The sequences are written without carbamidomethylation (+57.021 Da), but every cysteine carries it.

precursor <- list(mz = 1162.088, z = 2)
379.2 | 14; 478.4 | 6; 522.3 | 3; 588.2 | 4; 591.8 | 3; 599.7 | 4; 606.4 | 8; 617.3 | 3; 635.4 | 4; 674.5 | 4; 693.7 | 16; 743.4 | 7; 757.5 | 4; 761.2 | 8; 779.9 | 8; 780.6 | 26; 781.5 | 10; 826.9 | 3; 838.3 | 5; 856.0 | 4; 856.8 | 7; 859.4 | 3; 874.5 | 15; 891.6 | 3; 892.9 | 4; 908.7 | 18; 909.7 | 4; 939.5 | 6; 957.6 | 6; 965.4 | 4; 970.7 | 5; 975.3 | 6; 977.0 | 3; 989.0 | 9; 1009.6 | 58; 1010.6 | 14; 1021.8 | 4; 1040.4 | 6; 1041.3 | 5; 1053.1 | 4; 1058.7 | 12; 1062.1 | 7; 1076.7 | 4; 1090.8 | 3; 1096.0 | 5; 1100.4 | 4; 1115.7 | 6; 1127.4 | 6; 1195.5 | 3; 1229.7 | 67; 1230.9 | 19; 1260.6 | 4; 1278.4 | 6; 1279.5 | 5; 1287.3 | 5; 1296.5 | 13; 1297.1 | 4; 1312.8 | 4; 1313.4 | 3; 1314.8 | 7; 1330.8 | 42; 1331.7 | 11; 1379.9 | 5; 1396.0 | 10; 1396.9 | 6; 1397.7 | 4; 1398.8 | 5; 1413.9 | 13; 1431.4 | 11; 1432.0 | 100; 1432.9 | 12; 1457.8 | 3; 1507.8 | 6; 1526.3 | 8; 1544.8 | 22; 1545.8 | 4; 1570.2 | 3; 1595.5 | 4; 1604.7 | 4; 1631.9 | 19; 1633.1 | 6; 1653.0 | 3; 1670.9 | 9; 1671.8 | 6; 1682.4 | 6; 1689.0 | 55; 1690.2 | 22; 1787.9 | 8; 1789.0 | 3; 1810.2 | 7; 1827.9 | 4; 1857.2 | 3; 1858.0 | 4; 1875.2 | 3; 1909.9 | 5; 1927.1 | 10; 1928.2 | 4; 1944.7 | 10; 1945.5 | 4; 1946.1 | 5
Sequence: LSFTSVGSLTTGYTQSSQVFGR (confidence 0.99)
Chemical formula: C102H159N27O35
Explained intensity: 68%
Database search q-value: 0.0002
Source protein: Neurofilament light polypeptide (NEFL, P02548)
Protein positions: 401-422
Protein's organism: Bos taurus
Observed mass: 2322.161 Da
Explained peaks:
| m/z | ion |
|---|---|
| 379.2 | y3 |
| 478.4 | y4 |
| 606.4 | y5 |
| 693.7 | y6 |
| 780.6 | y7 |
| 908.7 | y8 |
| 1009.6 | y9 |
| 1229.7 | y11 |
| 1330.8 | y12 |
| 1432.0 | y13 |
| 1544.8 | y14 |
| 1631.9 | y15 |
| 1689.0 | y16 |
| 1787.9 | y17 |
| 1875.2 | y18 |
| 1062.1 | y20^2 |
| 635.4 | b6 |
| 1314.8 | b13 |
| 891.6 | y8-NH3 |
| 1312.8 | y12-H2O |
| 1413.9 | y13-H2O |
| 1670.9 | y16-H2O |
| 1857.2 | y18-H2O |
| 1858.0 | y18-NH3 |
| 674.5 | b7-H2O |
| 874.5 | b9-H2O |
| 1076.7 | b11-H2O |
| 1827.9 | b18-H2O |
| 1927.1 | b19-H2O |
| 781.5 | y7 iso1 |
| 909.7 | y8 iso1 |
| 1010.6 | y9 iso1 |
| 1230.9 | y11 iso1 |
| 1331.7 | y12 iso1 |
| 1432.9 | y13 iso1 |
| 1545.8 | y14 iso1 |
| 1633.1 | y15 iso1 |
| 1671.8 | y16-H2O iso1 |
| 1690.2 | y16 iso1 |
| 1789.0 | y17 iso1 |
| 1928.2 | b19-H2O iso1 |

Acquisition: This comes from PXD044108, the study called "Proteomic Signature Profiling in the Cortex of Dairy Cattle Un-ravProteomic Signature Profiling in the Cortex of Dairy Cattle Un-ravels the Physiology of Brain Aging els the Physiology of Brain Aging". The sample was prepared from Bos taurus. Enzyme used for proteolysis: trypsin. Which instrument and fragmentation? LTQ Orbitrap and CID. Expect fragment mass errors of up to 0.5 m/z.